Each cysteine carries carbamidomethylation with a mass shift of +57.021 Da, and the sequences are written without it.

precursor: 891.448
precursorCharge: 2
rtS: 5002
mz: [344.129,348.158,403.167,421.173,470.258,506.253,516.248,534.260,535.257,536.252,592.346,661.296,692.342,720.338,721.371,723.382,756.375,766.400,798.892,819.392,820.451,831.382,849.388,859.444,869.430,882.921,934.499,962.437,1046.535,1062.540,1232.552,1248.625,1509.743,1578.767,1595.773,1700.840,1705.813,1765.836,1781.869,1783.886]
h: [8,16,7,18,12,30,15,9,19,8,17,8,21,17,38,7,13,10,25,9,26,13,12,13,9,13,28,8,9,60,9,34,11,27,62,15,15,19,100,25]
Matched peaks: 1595.773 -> y13; 1062.540 -> y9; 1248.625 -> y10; 934.499 -> y8; 1578.767 -> y13-NH3; 820.451 -> y7; 692.342 -> a6; 421.173 -> b4; 592.346 -> y5; 720.338 -> b6; 348.158 -> int. SM(ox)L; 516.248 -> b5-H2O; 859.444 -> p-CH4SO 2+; 882.921 -> p-NH3 2+; 831.382 -> b7-NH3; 470.258 -> b5-CH4SO; 534.260 -> b5; 962.437 -> b8; 403.167 -> b4-H2O
Match: SVSM(ox)LWQNVEQFAVK [almost certain, 99%]
Modified residues: oxidation on M4 | Monoisotopic mass: 1780.8818 Da | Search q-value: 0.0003 | Precursor neutral mass: 1780.881 Da | Order taken from the database: S1-V2, S3-M4, V9-E10, Q11-K15

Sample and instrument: The digest was prepared with trypsin. Data were collected on timsTOF Pro.